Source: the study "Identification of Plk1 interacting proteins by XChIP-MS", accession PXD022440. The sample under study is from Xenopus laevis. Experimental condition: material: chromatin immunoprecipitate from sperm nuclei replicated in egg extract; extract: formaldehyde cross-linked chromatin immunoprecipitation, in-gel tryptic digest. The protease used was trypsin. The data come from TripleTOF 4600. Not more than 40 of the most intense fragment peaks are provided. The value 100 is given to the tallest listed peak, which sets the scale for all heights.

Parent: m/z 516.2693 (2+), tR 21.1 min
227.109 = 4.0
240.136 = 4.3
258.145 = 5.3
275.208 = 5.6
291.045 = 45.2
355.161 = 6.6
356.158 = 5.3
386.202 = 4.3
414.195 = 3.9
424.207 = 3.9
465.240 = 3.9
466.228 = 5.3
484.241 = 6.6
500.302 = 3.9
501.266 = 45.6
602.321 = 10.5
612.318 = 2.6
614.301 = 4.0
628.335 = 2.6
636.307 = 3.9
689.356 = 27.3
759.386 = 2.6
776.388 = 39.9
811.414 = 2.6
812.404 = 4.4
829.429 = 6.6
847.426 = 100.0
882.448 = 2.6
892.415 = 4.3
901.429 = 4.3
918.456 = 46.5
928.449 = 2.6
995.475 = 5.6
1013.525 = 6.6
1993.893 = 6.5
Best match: IAASSTPEQK
Posterior probability: 99%
Elemental formula: C43H74N12O17
Calculated monoisotopic mass: 1030.5295 Da
Error: -5.3 ppm
Intensity explained: 69%
Bond coverage: 7 of 9
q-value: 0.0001
Order not fixed by the main ion series: E8-K10
Peaks accounted for:
mz,ion
258.145,y2-17
386.202,y3-18
424.207,y8(2+)
484.241,y4-17
501.266,y4
602.321,y5
628.335,b7
689.356,y6
776.388,y7
829.429,y8-18
847.426,y8
901.429,y9-17
918.456,y9